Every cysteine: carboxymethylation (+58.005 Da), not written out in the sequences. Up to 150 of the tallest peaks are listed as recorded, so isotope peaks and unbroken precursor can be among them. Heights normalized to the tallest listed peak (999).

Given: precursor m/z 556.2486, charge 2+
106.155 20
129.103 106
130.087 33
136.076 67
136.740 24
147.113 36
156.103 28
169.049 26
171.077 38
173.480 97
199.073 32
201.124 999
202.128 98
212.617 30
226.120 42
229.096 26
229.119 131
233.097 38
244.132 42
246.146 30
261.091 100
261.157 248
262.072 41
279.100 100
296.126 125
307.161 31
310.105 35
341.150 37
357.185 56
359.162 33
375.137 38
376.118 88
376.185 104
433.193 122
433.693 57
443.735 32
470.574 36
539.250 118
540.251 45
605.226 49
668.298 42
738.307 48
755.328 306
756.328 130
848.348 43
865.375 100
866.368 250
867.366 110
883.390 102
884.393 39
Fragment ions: 129.103 is y1-H2O; 130.087 is y1-NH3; 136.076 is imm. Y; 147.113 is y1; 201.124 is a2; 202.128 is a2 isotope; 229.119 is b2; 244.132 is y2-NH3; 261.157 is y2; 279.100 is int YD; 357.185 is b3; 359.162 is y3-NH3; 376.185 is y3; 433.193 is y7-H2O++; 433.693 is y7-H2O++ isotope; 539.250 is y4; 540.251 is y4 isotope; 668.298 is y5; 738.307 is y6-NH3; 755.328 is y6; 756.328 is y6 isotope; 865.375 is y7-H2O; 866.368 is y7-NH3; 867.366 is y7-NH3 isotope; 883.390 is y7; 884.393 is y7 isotope
Leading candidate: DIQSEYDNK
Confidence: high, 99%
Modified residues: none
Chemical formula: C46H70N12O20
Calculated mass: 1110.4829 Da
Precursor mass error: -0.3 ppm
Matched intensity: 76%
Backbone bonds with an ion: 7 of 8
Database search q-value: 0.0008
Protein match: Uncharacterized protein (MEDL_48358, A0A8S3TQ41)
Protein positions: 320-328
Organism: Mytilus edulis

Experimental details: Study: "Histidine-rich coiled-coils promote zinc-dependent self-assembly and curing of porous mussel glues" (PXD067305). Sample organism: Mytilus edulis. The digestion used trypsin. Instrument = Orbitrap Fusion.